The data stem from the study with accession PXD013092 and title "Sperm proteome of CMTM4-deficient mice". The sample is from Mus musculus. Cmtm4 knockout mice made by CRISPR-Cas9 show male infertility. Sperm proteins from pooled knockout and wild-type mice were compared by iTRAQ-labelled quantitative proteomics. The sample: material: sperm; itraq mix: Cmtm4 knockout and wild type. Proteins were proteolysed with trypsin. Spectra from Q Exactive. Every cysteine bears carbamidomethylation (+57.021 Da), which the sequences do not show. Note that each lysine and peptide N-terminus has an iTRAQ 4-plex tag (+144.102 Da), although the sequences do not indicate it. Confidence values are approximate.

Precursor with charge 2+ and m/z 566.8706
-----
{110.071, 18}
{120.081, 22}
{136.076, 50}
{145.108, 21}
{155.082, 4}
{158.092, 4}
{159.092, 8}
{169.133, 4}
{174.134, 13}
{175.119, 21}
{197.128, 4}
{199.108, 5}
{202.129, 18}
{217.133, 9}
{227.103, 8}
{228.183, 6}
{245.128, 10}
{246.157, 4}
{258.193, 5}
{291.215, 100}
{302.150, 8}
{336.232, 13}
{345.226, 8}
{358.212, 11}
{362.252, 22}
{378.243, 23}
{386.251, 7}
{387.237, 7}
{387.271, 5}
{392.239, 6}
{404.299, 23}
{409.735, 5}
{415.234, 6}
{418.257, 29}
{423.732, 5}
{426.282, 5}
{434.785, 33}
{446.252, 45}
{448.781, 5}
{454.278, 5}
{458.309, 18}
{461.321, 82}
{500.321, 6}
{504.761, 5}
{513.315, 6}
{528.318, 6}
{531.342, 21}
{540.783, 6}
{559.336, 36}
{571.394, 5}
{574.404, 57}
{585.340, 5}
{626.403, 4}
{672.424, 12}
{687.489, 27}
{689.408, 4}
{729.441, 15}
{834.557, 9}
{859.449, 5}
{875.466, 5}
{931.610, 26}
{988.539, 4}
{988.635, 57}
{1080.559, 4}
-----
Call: GPFLLGIK
How sure: near certain
Mods: only the fixed ones | Chemical formula: C50[13C]6H93N11[15N]2O11 | Cleavages seen: 7 of 7 | Protein's organism: Mus musculus | Precursor neutral mass: 1131.727 Da
Annotation:
291.215: y1
461.321: y3
574.404: y4
446.252: b3
559.336: b4
418.257: a3
687.489: y5
931.610: y7
404.299: y2
120.081: imm(F)
531.342: a4
145.108: tag ion
202.129: b1
729.441: b6
174.134: a1
672.424: b5
358.212: internal-PFL
245.128: internal-PF
834.557: y6
217.133: internal-PF-CO
528.318: internal-PFLLG
387.271: y2-NH3